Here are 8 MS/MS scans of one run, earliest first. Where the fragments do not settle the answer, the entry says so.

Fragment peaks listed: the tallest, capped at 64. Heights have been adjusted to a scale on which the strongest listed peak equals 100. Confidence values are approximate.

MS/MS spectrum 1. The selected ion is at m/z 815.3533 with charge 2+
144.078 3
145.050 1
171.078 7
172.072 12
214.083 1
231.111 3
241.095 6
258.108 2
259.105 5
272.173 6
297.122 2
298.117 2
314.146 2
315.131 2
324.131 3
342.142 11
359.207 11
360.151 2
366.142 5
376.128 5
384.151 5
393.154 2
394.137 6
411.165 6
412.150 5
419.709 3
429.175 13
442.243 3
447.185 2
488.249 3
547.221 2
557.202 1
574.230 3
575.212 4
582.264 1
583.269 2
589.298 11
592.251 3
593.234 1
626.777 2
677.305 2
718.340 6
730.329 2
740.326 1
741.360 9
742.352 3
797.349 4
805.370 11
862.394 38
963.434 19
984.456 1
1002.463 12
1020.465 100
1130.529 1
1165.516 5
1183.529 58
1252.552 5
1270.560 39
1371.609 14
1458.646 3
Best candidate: (+57.02)-GGSTSYGTGSETESPR
Assignment confidence: moderate, 70%
Lower-ranked matches: another sequence or form - very low, 30%
Marked peaks: y10 at 1020.465 | y11 at 1183.529 | y12 at 1270.560 | y8 at 862.394 | y9 at 963.434 | y13 at 1371.609 | b5-H2O at 429.175 | b2 at 172.072 | y10-H2O at 1002.463 | y7 at 805.370 | y3 at 359.207 | b4-H2O at 342.142 | y5 at 589.298 | y2 at 272.173 | y6 at 718.340 | b3-H2O at 241.095 | b3 at 259.105 | y11-H2O at 1165.516 | y12-H2O at 1252.552 | y14 at 1458.646 | y4 at 488.249 | a2 at 144.078 | a3 at 231.111 | b5 at 447.185 | y12-H2O^2 at 626.777 | b4 at 360.151 | y13-H2O^2 at 677.305

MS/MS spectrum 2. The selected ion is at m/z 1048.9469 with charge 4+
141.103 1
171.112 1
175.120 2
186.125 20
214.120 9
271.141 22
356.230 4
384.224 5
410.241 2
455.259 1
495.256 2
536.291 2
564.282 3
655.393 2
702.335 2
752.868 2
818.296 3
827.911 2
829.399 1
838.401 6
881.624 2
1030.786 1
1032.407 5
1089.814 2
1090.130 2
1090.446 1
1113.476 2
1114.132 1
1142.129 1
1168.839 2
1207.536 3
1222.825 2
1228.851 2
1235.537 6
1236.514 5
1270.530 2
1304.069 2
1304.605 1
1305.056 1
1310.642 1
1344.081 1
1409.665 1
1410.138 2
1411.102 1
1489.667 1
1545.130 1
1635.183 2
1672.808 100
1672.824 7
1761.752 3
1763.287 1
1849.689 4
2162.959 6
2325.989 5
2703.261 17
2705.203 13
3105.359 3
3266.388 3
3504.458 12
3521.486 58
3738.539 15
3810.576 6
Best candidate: (+57.02)-GVGLAGC(+57.02)PSAC(+57.02)QC(+57.02)NPHGSYGGTC(+57.02)DPATGQC(+57.02)SC(+57.02)RPGVGGLR
Assignment confidence: very low, 35%
Lower-ranked matches: another sequence or form - moderate, 65%
Marked peaks: y16 at 1672.808 | y33 at 3521.486 | b3 at 271.141 | a2 at 186.125 | y35 at 3738.539 | y33-NH3 at 3504.458 | b2 at 214.120 | b9-H2O at 838.401 | y24^2 at 1235.537 | y21 at 2162.959 | b4 at 384.224 | y22 at 2325.989 | a4 at 356.230 | y30 at 3266.388 | y7 at 655.393 | y13^2 at 702.335 | y36^3 at 1270.530 | y16-H2O^2 at 827.911 | y25^2 at 1304.069 | y1 at 175.120 | y14^2 at 752.868 | int. GL at 171.112 | y32^3 at 1142.129 | b5 at 455.259 | y26-NH3^2 at 1344.081 | y29-NH3^2 at 1545.130

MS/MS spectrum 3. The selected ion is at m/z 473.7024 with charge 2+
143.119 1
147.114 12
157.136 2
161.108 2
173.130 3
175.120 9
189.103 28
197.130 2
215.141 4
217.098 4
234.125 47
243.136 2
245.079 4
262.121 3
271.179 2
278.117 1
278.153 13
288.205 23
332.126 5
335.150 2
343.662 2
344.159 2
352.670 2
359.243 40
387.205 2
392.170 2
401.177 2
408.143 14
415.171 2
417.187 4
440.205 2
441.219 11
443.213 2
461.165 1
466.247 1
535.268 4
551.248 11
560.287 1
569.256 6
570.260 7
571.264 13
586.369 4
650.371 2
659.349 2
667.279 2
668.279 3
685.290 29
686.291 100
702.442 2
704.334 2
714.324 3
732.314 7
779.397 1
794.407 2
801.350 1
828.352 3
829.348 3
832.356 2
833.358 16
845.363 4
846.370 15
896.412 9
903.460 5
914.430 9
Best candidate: unknown

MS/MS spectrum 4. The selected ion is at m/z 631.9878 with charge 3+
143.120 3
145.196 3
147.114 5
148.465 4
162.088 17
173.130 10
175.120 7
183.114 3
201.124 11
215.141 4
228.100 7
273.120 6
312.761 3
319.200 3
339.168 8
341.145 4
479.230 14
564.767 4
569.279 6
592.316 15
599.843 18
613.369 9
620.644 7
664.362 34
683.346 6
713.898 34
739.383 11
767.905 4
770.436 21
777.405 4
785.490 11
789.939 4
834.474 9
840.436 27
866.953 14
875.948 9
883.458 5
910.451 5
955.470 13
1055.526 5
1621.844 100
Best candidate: (+57.02)-SQSVRPGADVTFIC(+57.02)TAK
Assignment confidence: moderate, 70%
Lower-ranked matches: another sequence or form - very low, 30%
Marked peaks: y15 at 1621.844 | b8 at 840.436 | y5 at 592.316 | y4 at 479.230 | y16-NH3^2 at 866.953 | b9 at 955.470 | y6 at 739.383 | y2-NH3 at 201.124 | b2 at 273.120 | y1 at 147.114 | y14^2 at 767.905 | int. PGAD at 341.145 | y3 at 319.200

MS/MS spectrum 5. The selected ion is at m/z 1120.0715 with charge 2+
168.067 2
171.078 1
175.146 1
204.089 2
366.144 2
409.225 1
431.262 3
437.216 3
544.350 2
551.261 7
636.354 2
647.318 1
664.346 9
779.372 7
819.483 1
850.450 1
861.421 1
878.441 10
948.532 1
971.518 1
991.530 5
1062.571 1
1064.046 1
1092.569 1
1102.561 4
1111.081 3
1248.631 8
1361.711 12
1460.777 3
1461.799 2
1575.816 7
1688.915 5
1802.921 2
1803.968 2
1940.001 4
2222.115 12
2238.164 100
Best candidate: GSSYREGLTPVLSLLTEC(+71.04)SR
Assignment confidence: very low, 35%
Lower-ranked matches: another sequence or form - moderate, 65%
Marked peaks: b5 at 551.261 | y6 at 779.372 | y15 at 1688.915 | b14 at 1460.777 | p-H2O^2 at 1111.081 | b17 at 1803.968 | y9 at 1092.569

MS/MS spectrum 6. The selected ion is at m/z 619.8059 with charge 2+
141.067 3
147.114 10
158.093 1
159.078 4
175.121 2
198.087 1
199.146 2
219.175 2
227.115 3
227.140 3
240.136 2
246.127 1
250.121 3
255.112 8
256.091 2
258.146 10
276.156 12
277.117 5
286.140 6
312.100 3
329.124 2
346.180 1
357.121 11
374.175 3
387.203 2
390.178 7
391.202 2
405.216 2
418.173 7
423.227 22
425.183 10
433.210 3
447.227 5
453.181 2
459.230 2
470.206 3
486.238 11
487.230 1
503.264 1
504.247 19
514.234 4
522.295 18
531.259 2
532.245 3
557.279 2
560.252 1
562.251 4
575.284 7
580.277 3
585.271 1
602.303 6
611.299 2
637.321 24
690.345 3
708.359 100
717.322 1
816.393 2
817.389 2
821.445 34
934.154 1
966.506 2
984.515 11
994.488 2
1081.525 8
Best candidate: GT(-18.01)NYLADVFEK
Assignment confidence: high, 85%
Lower-ranked matches: another sequence or form - very low, 15%
Intensity explained: 72%
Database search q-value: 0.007
Protein match: Protein S100-A7 (S100A7, P31151)
Marked peaks: y6 at 708.359 | y7 at 821.445 | y5 at 637.321 | y3 at 423.227 | y4 at 522.295 | y2 at 276.156 | y8 at 984.515 | y1 at 147.114 | y2-H2O at 258.146 | b3 at 255.112 | y9-NH3 at 1081.525 | b4 at 418.173 | a4 at 390.178 | int. ADV at 286.140 | b6 at 602.303 | int. FE at 277.117 | b5-NH3 at 514.234 | b2 at 141.067 | int. ADVF at 433.210 | y6-H2O at 690.345 | a3 at 227.115 | y3-H2O at 405.216 | b5 at 531.259 | p-NH3^2 at 611.299 | b8 at 816.393 | y8-H2O at 966.506 | int. NYL at 391.202 | b7 at 717.322 | b6-NH3 at 585.271 | a5 at 503.264 | int. T(-18.01)N at 198.087

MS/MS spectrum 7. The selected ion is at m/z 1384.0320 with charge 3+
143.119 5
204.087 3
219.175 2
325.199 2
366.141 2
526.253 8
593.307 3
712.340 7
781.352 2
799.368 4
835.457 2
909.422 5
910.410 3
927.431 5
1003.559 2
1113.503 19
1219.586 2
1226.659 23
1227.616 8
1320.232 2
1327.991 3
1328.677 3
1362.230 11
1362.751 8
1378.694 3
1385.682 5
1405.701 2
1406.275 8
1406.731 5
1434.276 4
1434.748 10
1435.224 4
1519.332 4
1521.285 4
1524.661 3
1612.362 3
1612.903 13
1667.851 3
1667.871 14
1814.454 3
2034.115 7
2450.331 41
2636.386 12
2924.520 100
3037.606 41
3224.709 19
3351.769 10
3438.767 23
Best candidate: (+57.02)-LPEEWSQWLGGSSWPGYVRPLPPAAIESPAVAAPAYSR
Assignment confidence: low, 40%
Lower-ranked matches: another sequence or form - low, 60%
Marked peaks: y29 at 2924.520 | y30 at 3037.606 | y24 at 2450.331 | y33 at 3438.767 | b8 at 1113.503 | y17 at 1667.871 | y25 at 2636.386 | y26^2 at 1362.230 | y32 at 3351.769 | b4 at 526.253 | b5 at 712.340 | y20 at 2034.115 | a1 at 143.119 | b7 at 927.431 | b7-H2O at 909.422 | b6 at 799.368 | y5 at 593.307 | y31^2 at 1612.362 | y32-NH3^2 at 1667.851 | b7-NH3 at 910.410 | b6-H2O at 781.352

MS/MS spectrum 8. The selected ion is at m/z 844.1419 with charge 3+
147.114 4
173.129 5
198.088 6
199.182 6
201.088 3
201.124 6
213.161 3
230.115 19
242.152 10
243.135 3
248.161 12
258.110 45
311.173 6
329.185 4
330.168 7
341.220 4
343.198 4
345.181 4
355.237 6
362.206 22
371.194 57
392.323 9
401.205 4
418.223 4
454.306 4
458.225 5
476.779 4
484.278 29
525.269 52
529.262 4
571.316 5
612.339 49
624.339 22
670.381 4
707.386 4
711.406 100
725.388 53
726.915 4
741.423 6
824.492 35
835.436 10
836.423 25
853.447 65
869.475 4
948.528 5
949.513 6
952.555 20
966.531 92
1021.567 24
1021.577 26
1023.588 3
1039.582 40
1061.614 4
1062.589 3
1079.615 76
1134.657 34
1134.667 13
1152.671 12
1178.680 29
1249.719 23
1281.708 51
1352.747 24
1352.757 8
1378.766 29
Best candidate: (+57.02)-AELLQVLQSLEAVLIQTVYNTK
Assignment confidence: moderate, 75%
Lower-ranked matches: another sequence or form - very low, 25%
Marked peaks: b6 at 711.406 | y8 at 966.531 | y9 at 1079.615 | y7 at 853.447 | b3 at 371.194 | y6 at 725.388 | y4 at 525.269 | b11 at 1281.708 | b5 at 612.339 | b2 at 258.110 | b9 at 1039.582 | b7 at 824.492 | b10-H2O at 1134.657 | y10 at 1178.680 | b4 at 484.278 | y12 at 1378.766 | y7-NH3 at 836.423 | b12 at 1352.747 | b9-H2O at 1021.567 | y11 at 1249.719 | y5 at 624.339 | y3 at 362.206 | b8 at 952.555 | a2 at 230.115 | b10 at 1152.671 | y2 at 248.161 | y7-H2O at 835.436 | int. LQ at 242.152 | int. SLE at 330.168 | int. LQS-H2O at 311.173 | int. LLQ at 355.237 | y8-NH3 at 949.513 | int. SL at 201.124 | int. QSLE at 458.225 | int. SL-CO at 173.129 | y8-H2O at 948.528 | int. LQS at 329.185 | y1 at 147.114 | int. LQV at 341.220 | int. SLEA at 401.205 | int. LLQV at 454.306 | y3-NH3 at 345.181 | a3 at 343.198 | y9-H2O at 1061.614 | y7-H2O^2 at 418.223 | int. VL at 213.161 | int. EL at 243.135 | int. EA at 201.088 | y9-NH3 at 1062.589

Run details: This sample is of Homo sapiens origin. Sample conditions: material: laser-microdissected glomeruli (FFPE kidney biopsy); clinical group: C3 glomerulonephritis. Digestion was done with trypsin.